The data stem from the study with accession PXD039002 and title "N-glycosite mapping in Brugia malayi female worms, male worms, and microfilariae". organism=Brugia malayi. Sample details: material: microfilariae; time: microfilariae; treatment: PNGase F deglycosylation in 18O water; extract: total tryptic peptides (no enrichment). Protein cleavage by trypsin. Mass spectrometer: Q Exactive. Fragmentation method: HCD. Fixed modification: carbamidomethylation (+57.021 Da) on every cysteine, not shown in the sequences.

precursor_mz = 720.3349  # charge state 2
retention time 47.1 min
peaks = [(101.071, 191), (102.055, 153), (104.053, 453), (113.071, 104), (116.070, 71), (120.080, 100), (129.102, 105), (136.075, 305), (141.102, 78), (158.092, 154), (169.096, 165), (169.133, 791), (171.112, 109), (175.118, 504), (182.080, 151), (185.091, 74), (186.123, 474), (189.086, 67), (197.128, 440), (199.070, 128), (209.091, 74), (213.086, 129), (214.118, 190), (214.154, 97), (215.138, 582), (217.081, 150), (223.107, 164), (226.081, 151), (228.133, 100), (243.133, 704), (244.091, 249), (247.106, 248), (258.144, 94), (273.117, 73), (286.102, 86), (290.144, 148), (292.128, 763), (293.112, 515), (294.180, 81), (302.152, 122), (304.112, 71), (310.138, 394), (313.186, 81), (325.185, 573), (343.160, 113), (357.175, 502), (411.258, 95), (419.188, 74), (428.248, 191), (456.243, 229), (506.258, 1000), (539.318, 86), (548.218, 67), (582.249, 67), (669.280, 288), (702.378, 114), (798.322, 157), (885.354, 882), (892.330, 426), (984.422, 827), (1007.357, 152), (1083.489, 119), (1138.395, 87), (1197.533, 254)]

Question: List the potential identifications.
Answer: IENVVSESYEDR, probability 99%

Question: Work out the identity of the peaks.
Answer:
| m/z | ion |
|---|---|
| 175.118 | y1 |
| 290.144 | y2 |
| 419.188 | y3 |
| 582.249 | y4 |
| 669.280 | y5 |
| 798.322 | y6 |
| 885.354 | y7 |
| 984.422 | y8 |
| 1083.489 | y9 |
| 1197.533 | y10 |
| 243.133 | b2 |
| 357.175 | b3 |
| 456.243 | b4 |
| 158.092 | y1-NH3 |
| 273.117 | y2-NH3 |
| 215.138 | a2 |
| 428.248 | a4 |
| 286.102 | internal SES-H2O |
| 304.112 | internal SES |
| 313.186 | internal NVV |
| 343.160 | internal ENV |
| 102.055 | Imm-E |
| 136.075 | Imm-Y |

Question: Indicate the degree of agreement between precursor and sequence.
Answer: Compared with the calculated m/z (720.3361), the error amounts to -1.6 ppm.

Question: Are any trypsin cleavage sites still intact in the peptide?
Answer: None present.